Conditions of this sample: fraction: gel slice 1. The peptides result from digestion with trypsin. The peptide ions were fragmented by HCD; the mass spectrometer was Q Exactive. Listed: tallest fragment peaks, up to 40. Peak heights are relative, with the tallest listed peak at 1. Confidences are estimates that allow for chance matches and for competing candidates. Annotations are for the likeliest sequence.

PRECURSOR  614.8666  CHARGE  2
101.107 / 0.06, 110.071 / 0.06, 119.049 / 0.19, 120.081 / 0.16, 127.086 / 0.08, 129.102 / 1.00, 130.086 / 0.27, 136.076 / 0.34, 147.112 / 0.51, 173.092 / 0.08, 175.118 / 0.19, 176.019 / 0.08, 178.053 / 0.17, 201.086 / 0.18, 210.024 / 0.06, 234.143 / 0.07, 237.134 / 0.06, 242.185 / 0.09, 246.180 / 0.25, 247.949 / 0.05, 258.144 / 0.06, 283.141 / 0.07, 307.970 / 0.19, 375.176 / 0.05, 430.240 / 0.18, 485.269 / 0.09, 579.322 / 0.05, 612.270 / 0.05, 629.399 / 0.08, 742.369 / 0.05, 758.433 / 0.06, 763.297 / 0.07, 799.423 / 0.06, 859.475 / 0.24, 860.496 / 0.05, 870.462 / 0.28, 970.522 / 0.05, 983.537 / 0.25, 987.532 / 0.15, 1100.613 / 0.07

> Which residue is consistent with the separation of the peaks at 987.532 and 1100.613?
With a residue mass of 113.084, leucine or isoleucine (L/I) matches the gap of 113.081.

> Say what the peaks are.
147.112 -> y1, 246.180 -> y2, 629.399 -> y7, 758.433 -> y8, 859.475 -> y9, 430.240 -> y9++, 987.532 -> y10, 1100.613 -> y11, 242.185 -> b2, 799.423 -> b8, 870.462 -> b9, 983.537 -> b10, 129.102 -> y1-H2O, 130.086 -> y1-NH3, 970.522 -> y10-NH3, 485.269 -> y10-H2O++, 101.107 -> a1

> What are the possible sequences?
{"KLQTEGAAAIVK": 0.99}